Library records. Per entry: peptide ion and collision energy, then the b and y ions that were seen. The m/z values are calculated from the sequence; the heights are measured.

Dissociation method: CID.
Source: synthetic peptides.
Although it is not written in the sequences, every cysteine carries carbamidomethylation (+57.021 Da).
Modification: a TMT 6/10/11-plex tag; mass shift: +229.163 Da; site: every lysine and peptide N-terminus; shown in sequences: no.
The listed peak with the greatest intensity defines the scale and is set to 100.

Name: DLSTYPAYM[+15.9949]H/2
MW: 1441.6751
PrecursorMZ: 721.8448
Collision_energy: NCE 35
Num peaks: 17
303.112 8 y2
345.197 7 b1
458.281 5 b2
466.175 11 y3
537.213 2 y4
545.313 6 b3
634.265 57 y5
646.361 19 b4
797.329 5 y6
809.424 100 b5
898.376 2 y7
906.477 4 b6
977.514 48 b7
985.408 3 y8
1098.492 2 y9
1140.578 48 b8
1287.613 39 b9

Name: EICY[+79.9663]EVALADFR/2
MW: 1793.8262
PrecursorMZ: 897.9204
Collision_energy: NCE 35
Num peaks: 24
322.187 82 y2
346.690 1 y6 2+
359.213 23 b1
437.214 7 y3
472.297 14 b2
508.251 13 y4
621.336 14 y5
632.328 10 b3
662.276 5 y10 2+
692.373 15 y6
718.818 4 y11 2+
791.441 22 y7
875.357 63 b4
920.484 7 y8
1004.400 29 b5
1103.468 27 b6
1163.513 6 y9
1174.505 36 b7
1287.589 35 b8
1323.544 14 y10
1358.626 22 b9
1436.628 19 y11
1473.653 100 b10
1620.722 10 b11

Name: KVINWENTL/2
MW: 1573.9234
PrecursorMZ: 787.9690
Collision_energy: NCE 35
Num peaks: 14
457.315 8 b4 2+
550.355 12 b5 2+
587.428 11 b1
614.876 73 b6 2+
662.314 2 y5
671.898 100 b7 2+
686.497 11 b2
722.422 98 b8 2+
776.357 1 y6
799.581 13 b3
913.624 12 b4
1099.703 7 b5
1228.745 11 b6
1342.788 2 b7

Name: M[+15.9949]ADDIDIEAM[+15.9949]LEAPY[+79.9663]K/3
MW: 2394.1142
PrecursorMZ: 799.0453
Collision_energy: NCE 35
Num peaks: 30
358.683 33 y3 2+
376.276 20 y1
377.206 10 b1
394.201 22 y4 2+
448.243 1 b2
458.723 3 y5 2+
515.265 4 y6 2+
563.270 26 b3
588.782 5 y7 2+
619.305 9 y2
624.301 20 y8 2+
678.297 8 b4
688.822 4 y9 2+
716.358 100 y3
745.364 11 y10 2+
787.395 49 y4
791.381 5 b5
859.420 1 y12 2+
906.408 9 b6
916.438 2 y5
974.447 2 y14 2+
1009.965 4 y15 2+
1019.492 20 b7
1029.522 3 y6
1148.534 15 b8
1176.557 1 y7
1219.571 11 b9
1366.607 12 b10
1608.733 6 b12
1679.771 7 b13

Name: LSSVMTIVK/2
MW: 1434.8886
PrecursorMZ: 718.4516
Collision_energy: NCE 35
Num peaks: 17
343.254 42 b1
376.276 97 y1
430.286 29 b2
475.344 97 y2
517.318 49 b3
547.328 1 y8 2+
588.428 59 y3
616.387 75 b4
689.476 75 y4
747.427 52 b5
820.516 93 y5
848.475 47 b6
919.585 27 y6
961.559 57 b7
1006.617 36 y7
1060.627 73 b8
1093.649 100 y8

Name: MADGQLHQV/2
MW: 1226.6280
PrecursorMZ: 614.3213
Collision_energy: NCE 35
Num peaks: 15
246.145 2 y2
248.648 1 y4 2+
361.211 1 b1
383.204 9 y3
432.248 1 b2
491.753 30 b7 2+
496.288 2 y4
547.275 20 b3
555.782 100 b8 2+
604.296 2 b4
681.368 11 y6
732.355 11 b5
845.439 35 b6
867.432 1 y8
982.498 15 b7

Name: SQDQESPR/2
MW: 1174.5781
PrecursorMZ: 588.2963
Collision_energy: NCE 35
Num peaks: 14
175.119 3 y1
272.172 6 y2
317.202 5 b1
359.204 23 y3
445.261 6 b2
488.246 4 y4
560.288 100 b3
616.305 75 y5
688.346 8 b4
731.332 3 y6
817.389 36 b5
859.390 3 y7
904.421 20 b6
1001.474 5 b7

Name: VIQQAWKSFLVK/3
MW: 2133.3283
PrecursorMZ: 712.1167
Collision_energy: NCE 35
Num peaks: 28
329.239 24 b1
368.252 2 y4 2+
376.276 34 y1
442.323 24 b2
475.344 29 y2
570.381 16 b3
588.428 30 y3
590.397 22 y6 2+
656.911 77 b7 2+
683.437 37 y7 2+
698.440 17 b4
700.427 35 b8 2+
718.955 13 y8 2+
735.497 22 y4
769.477 19 b5
773.961 49 b9 2+
782.984 12 y9 2+
822.529 44 y5
830.503 70 b10 2+
847.014 43 y10 2+
880.037 46 b11 2+
903.556 100 y11 2+
955.556 9 b6
1179.786 6 y6
1312.814 1 b7
1365.866 3 y7
1436.903 2 y8
1659.999 1 b10

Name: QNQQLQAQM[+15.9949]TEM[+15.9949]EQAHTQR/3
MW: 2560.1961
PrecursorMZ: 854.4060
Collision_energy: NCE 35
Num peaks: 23
303.178 12 y2
404.225 50 y3
472.272 12 b2
541.284 75 y4
600.330 25 b3
612.321 75 y5
697.295 12 y11 2+
728.389 75 b4
740.380 38 y6
796.843 12 y13 2+
841.473 50 b5
869.422 25 y7
969.531 100 b6
981.444 12 y16 2+
1016.458 25 y8
1040.569 75 b7
1079.496 62 b16 2+
1130.020 25 b17 2+
1145.500 25 y9
1168.627 62 b8
1194.050 38 b18 2+
1246.548 38 y10
1315.663 25 b9

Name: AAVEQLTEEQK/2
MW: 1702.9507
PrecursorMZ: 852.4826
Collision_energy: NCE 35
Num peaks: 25
301.207 27 b1
372.244 59 b2
376.276 61 y1
432.237 3 y5 2+
471.313 63 b3
504.334 46 y2
552.809 3 y7 2+
600.355 75 b4
617.330 9 y8 2+
633.377 64 y3
666.864 4 y9 2+
702.383 7 y10 2+
728.414 100 b5
762.419 48 y4
841.498 62 b6
863.467 80 y5
942.546 32 b7
976.551 57 y6
1071.588 47 b8
1104.610 55 y7
1200.631 86 b9
1233.652 73 y8
1328.690 32 b10
1332.721 41 y9
1403.758 39 y10

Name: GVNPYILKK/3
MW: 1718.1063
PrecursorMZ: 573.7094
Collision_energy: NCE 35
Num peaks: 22
188.642 1 y1 2+
287.192 19 b1
367.270 24 y2 2+
376.276 84 y1
386.260 35 b2
423.812 47 y3 2+
480.355 35 y4 2+
500.303 91 b3
561.886 34 y5 2+
597.356 4 b4
610.413 100 y6 2+
667.434 76 y7 2+
672.426 76 b8 2+
716.968 19 y8 2+
733.534 38 y2
760.419 34 b5
846.618 46 y3
873.503 24 b6
959.702 15 y4
986.587 9 b7
1122.765 3 y5
1219.818 7 y6

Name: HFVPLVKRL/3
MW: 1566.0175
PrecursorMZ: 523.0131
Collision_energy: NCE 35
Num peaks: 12
307.187 6 b3 2+
355.713 6 b4 2+
367.229 29 b1
412.255 12 b5 2+
477.837 29 y6 2+
514.298 35 b2
527.371 12 y7 2+
600.905 100 y8 2+
613.366 82 b3
640.418 24 b7 2+
823.503 6 b5
954.666 29 y6

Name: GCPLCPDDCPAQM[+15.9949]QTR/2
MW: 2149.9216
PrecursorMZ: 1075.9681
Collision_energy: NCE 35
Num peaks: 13
447.222 14 b2
657.359 14 b4
817.390 33 b5
847.409 5 y7
1007.440 52 y8
1029.469 43 b7
1122.467 24 y9
1144.496 100 b8
1304.527 10 b9
1334.546 19 y11
1494.577 5 y12
1600.676 5 b12
1704.714 10 y14